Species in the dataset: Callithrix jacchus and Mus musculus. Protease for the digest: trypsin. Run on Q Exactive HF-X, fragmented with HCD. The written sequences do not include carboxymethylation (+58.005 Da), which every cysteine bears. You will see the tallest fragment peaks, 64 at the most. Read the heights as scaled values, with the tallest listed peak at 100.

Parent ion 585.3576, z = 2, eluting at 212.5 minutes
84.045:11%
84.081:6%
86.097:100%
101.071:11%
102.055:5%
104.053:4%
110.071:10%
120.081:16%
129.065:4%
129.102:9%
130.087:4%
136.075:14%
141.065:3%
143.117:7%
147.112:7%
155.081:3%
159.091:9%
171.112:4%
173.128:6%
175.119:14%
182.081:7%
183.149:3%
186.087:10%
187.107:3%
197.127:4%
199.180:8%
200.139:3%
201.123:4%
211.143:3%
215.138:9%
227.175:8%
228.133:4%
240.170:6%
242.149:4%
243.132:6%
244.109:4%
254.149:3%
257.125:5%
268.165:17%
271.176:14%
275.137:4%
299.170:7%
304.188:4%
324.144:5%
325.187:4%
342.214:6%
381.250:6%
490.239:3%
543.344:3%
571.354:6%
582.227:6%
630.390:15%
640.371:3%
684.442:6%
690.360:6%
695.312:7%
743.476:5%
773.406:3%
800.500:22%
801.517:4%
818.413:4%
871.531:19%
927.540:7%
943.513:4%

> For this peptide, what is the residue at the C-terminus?
R (arginine).

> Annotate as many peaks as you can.
y1 +R = 175.119, y6 = 630.390, y7 +L = 743.476, y8 +G = 800.500, y9 +A = 871.531, b2 +AG = 129.065, b3 +G = 186.087, b4 +L = 299.170, y2-NH3 = 271.176, a2 = 101.071, GL-CO internal = 143.117, GL internal = 171.112, LS-CO internal = 173.128, LL-CO internal = 199.180, LS internal = 201.123, LL internal = 227.175, GGL internal = 228.133, GLA internal = 242.149, imm L/I = 86.097

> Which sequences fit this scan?
AGGLAGLSAALLR, near certain

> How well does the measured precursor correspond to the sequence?
The m/z calculates to 585.3537, so the error is +6.7 ppm.

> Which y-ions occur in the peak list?
y1, y6, y7, y8 and y9.

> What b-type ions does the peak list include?
b2, b3 and b4.